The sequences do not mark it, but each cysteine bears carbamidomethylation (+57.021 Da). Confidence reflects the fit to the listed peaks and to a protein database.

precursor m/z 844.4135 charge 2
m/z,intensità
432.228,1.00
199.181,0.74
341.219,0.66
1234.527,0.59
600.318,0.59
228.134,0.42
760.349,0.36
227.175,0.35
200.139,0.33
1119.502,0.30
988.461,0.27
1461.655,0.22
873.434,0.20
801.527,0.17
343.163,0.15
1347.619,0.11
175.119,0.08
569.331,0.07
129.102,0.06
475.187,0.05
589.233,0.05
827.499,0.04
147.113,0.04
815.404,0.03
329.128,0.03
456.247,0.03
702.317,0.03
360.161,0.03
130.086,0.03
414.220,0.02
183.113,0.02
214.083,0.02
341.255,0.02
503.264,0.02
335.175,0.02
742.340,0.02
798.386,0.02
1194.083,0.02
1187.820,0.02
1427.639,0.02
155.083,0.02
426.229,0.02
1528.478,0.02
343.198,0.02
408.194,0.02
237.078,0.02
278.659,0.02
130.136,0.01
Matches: {"IINLDMDICPAPGMK": "99%"}
Molecular formula: C72H122N18O22S3
Error: -1.1 ppm
Cleavages seen: 12 of 14
Protein's organism: Nitrososphaera viennensis
Stretches of unproven order: G13-M14
Matched peaks:
m/z 432.228: y4
m/z 199.181: a2
m/z 341.219: b3
m/z 1234.527: y11
m/z 600.318: y6
m/z 228.134: int. IN
m/z 760.349: y7
m/z 227.175: b2
m/z 200.139: int. IN-28
m/z 1119.502: y10
m/z 988.461: y9
m/z 1461.655: y13
m/z 873.434: y8
m/z 343.163: int. NLD
m/z 1347.619: y12
m/z 569.331: b5
m/z 129.102: y1-18
m/z 475.187: int. LDMD
m/z 147.113: y1
m/z 815.404: b7
m/z 329.128: int. CPA
m/z 456.247: int. INLD
m/z 360.161: int. LDM
m/z 130.086: y1-17
m/z 414.220: y4-18
m/z 503.264: y5
m/z 335.175: y3
m/z 155.083: int. PG

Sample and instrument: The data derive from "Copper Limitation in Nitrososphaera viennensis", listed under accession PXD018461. The specimen is from Nitrososphaera viennensis EN76. Conditions of this sample: strain: EN76; material: cells; treatment: copper limitation (TETA chelator); time: 13 days; extract: TRIzol protein extract. Digestion of the proteins employed trypsin. Spectrometer: Q Exactive Plus. Peaks come from MaxQuant's processed lists, in which most multiply charged fragments are given as 1+.